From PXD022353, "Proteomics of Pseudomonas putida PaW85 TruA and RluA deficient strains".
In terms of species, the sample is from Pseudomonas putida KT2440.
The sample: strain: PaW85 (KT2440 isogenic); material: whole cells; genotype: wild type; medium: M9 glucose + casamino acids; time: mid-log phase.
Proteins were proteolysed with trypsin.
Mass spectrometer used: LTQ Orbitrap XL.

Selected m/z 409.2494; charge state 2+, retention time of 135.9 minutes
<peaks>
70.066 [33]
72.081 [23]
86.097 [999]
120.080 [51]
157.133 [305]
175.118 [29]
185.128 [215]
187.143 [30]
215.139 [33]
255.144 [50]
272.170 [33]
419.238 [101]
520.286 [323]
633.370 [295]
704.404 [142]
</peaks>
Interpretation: LAITFPR
Confidence: 99%
Close rivals: none found
Mods: none | Molecular formula: C39H64N10O9 | Mass error: -1.9 ppm | Explained intensity: 99% | Measured neutral mass: 816.484 Da
Peak labels: 175.118 is y1; 272.170 is y2; 419.238 is y3; 520.286 is y4; 633.370 is y5; 704.404 is y6; 185.128 is b2; 255.144 is y2-NH3; 157.133 is a2; 187.143 is internal IT-CO; 215.139 is internal IT; 70.066 is P immonium; 86.097 is L/I immonium; 120.080 is F immonium